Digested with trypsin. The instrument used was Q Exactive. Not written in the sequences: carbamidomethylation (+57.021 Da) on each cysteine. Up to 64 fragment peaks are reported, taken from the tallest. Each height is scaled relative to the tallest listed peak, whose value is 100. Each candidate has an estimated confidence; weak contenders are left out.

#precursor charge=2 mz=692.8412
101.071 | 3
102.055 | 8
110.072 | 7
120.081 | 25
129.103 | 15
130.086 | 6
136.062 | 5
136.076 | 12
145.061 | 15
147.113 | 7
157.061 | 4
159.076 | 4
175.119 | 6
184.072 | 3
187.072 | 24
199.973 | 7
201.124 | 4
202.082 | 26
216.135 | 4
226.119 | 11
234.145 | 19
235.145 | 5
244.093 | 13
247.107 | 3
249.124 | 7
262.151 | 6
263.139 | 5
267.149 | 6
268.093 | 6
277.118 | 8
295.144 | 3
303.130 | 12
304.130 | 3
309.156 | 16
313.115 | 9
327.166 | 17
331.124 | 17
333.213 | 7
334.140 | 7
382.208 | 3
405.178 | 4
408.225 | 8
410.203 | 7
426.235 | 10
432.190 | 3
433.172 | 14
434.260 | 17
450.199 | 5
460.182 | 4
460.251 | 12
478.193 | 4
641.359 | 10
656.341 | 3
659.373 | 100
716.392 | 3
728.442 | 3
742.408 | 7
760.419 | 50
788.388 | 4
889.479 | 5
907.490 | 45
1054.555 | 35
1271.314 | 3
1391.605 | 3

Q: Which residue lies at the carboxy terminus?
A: Lysine (K)

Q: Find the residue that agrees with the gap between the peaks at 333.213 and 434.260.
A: The spacing comes out at 101.047. That corresponds to threonine (T), residue mass 101.048.

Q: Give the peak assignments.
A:
147.113  y1 +K
234.145  y2 +S
333.213  y3 +V
434.260  y4 +T
659.373  y6 +PQ
760.419  y7 +T
907.490  y8 +F
1054.555  y9 +F
145.061  b2 +SG
202.082  b3 +G
331.124  b4 +E
478.193  b5 +F
129.103  y1-H2O
130.086  y1-NH3
216.135  y2-H2O
641.359  y6-H2O
742.408  y7-H2O
889.479  y8-H2O
184.072  b3-H2O
313.115  b4-H2O
460.182  b5-H2O
303.130  a4
450.199  a5
159.076  int GE-CO
187.072  int GE
201.124  int TV
226.119  int PQ
244.093  int GGE
249.124  int FT
267.149  int FF-CO
277.118  int EF
295.144  int FF
309.156  int TPQ-H2O
327.166  int TPQ
334.140  int GEF
426.235  int PQTV
101.071  Q immonium
102.055  E immonium
120.081  F immonium

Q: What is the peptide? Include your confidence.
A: SGGEFFTPQTVSK (0.99)